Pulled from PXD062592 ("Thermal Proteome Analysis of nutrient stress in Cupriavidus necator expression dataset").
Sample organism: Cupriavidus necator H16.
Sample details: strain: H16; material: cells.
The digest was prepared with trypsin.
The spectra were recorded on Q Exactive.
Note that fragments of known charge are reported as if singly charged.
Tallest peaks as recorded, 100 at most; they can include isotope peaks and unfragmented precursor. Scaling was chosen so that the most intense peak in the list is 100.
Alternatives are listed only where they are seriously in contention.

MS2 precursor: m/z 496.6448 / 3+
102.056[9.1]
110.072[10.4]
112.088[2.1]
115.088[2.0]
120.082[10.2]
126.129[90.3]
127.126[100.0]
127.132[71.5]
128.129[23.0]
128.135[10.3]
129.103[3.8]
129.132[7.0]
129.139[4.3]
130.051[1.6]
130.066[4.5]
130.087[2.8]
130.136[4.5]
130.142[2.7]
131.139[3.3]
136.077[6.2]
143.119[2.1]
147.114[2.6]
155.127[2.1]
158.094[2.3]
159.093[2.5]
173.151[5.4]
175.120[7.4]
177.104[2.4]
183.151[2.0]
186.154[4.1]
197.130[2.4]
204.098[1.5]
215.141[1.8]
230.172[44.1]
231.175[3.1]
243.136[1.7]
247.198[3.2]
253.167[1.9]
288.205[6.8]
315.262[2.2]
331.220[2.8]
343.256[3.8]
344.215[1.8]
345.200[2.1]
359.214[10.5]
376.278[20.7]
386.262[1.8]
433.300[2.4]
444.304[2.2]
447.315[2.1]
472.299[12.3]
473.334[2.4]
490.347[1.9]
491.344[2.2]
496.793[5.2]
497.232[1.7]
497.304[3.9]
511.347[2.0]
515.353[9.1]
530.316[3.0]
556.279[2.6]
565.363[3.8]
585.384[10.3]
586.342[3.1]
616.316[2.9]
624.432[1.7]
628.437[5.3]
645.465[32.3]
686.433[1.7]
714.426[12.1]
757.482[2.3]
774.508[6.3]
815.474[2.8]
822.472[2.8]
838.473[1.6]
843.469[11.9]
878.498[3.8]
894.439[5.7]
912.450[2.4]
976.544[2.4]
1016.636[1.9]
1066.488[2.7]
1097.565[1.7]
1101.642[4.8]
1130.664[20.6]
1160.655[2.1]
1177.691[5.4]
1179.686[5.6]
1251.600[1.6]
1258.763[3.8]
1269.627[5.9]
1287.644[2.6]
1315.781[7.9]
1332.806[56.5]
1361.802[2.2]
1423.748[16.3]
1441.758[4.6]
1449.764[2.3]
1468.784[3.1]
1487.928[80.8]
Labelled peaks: 376.278 = y1; 645.465 = y3; 774.508 = y4; 1016.636 = y6; 565.363 = y7++; 359.214 = b1; 472.299 = b2; 585.384 = b3; 714.426 = b4; 843.469 = b5; 515.353 = y2-NH3; 628.437 = y3-NH3; 757.482 = y4-NH3; 331.220 = a1; 444.304 = a2; 686.433 = a4; 815.474 = a5; 1487.928 = p; 102.056 = E immonium; 112.088 = R-NH3 immonium; 230.172 = cleaved tag; 126.129 = reporter ion; 127.126 = reporter ion; 127.132 = reporter ion; 128.129 = reporter ion; 128.135 = reporter ion; 129.132 = reporter ion; 129.139 = reporter ion; 130.136 = reporter ion; 130.142 = reporter ion; 131.139 = reporter ion; 231.175 = cleaved tag iso1
Top candidate: (+229.16)-ELLEEIRK(+229.16) (0.99)
Molecular formula: C61[13C]8H120N14[15N]2O19
Error: +0.1 ppm
Bonds covered: 6 of 7
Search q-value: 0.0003
Source protein: Fructose-1,6-bisphosphate aldolase (fba, Q0KE54)
Position in protein: 240-247
Organism: Cupriavidus necator
Cleavage: one end was not made by the enzyme